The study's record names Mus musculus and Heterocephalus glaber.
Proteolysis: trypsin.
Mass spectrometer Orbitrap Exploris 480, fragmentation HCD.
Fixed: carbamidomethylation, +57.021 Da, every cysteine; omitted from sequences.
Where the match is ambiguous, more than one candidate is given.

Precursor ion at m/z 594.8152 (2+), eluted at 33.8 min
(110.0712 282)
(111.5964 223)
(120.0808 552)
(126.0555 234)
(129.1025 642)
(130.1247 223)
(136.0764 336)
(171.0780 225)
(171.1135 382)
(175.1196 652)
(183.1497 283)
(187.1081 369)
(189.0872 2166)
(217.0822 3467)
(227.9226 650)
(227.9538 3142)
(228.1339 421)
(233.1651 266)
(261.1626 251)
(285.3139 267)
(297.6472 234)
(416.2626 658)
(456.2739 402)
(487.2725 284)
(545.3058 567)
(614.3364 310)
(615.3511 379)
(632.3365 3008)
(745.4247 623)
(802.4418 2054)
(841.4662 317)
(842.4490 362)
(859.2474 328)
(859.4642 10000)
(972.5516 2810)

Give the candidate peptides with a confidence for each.
SEIGGLSEQIR [very strong, 99%]

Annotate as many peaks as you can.
171.1135 → internal IG
175.1196 → y1
189.0872 → a2
217.0822 → b2
228.1339 → internal IGG
416.2626 → y3
545.3058 → y4
632.3365 → y5
745.4247 → y6
802.4418 → y7
859.4642 → y8
972.5516 → y9

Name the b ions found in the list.
b2.

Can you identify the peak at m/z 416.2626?
The ion observed at m/z 416.2626 is y3. It represents the last 3 residues (QIR), charge 1+.

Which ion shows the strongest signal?
For m/z 859.4642, the assignment is y8: the last 8 residues (GGLSEQIR), charge 1+.